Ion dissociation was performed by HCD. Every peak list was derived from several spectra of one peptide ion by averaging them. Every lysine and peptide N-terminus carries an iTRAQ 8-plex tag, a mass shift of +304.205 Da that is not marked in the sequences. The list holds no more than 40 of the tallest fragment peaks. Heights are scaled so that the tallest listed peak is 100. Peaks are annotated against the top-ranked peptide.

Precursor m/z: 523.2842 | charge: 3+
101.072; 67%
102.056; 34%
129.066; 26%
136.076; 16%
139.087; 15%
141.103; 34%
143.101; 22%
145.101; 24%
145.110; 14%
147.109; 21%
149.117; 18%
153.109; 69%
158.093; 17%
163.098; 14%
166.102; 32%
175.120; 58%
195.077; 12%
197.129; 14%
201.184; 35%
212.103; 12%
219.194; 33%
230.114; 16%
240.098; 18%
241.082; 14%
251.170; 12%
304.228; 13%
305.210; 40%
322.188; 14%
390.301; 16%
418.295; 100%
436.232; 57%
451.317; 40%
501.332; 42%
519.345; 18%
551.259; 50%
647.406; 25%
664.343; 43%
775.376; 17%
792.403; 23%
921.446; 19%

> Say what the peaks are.
101.07 = Imm-Q, 102.06 = Imm-E, 158.09 = y1-NH3, 175.12 = y1, 212.10 = int TQ-H2O, 230.11 = int TQ, 305.21 = tag ion, 322.19 = y2, 390.30 = a1, 418.30 = b1, 436.23 = y3, 501.33 = b2-H2O, 519.35 = b2, 551.26 = y4, 647.41 = b3, 664.34 = y5, 775.38 = y6-NH3, 792.40 = y6, 921.45 = y7

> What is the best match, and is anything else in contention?
1. LTQEQLDNFR [0.99]

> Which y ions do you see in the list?
y1, y2, y3, y4, y5, y6 and y7.

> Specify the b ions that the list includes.
b1, b2 and b3.